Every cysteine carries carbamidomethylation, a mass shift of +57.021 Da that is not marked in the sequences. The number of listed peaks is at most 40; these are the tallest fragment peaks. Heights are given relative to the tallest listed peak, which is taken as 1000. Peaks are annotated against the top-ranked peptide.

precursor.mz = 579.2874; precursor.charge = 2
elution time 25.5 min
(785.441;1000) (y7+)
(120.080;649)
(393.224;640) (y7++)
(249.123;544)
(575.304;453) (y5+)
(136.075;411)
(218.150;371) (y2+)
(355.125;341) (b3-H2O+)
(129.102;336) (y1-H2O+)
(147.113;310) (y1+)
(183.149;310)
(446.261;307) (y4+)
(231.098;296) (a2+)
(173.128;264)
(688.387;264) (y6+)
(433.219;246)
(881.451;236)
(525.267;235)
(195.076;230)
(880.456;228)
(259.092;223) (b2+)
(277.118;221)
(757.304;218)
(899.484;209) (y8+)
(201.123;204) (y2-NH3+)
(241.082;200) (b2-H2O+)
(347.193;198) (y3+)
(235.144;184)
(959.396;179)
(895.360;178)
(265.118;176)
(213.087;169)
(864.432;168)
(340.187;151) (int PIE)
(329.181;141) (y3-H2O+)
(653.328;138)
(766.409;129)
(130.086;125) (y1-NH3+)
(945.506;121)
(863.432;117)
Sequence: EENPIEVEAK (prob. 99%)
Monoisotopic mass: 1156.5612 Da
Matched intensity: 52%
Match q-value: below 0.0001
From protein: Succinate--CoA ligase [ADP-forming] subunit beta (sucC, A5FHX8)
Position in protein: 246-255
Observed mass: 1156.560 Da
Order not shown by the fragments: none
Likely co-fragmented peptide: FENLQYNTK (2+, m/z 578.79): 277.118 b2+ | 525.267 y4+ | 653.328 y5+ | 766.409 y6+ | 880.456 y7+

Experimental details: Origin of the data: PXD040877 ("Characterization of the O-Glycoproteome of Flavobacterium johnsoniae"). Taxon: Flavobacterium johnsoniae UW101. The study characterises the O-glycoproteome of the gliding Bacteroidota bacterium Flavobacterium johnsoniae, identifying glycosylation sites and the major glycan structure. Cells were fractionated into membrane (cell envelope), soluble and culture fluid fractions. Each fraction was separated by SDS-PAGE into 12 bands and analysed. Experimental condition: strain: UW101; extract: SDS-PAGE gel bands, trypsin digest. Proteolysis: trypsin. Data were collected on Orbitrap Fusion Lumos.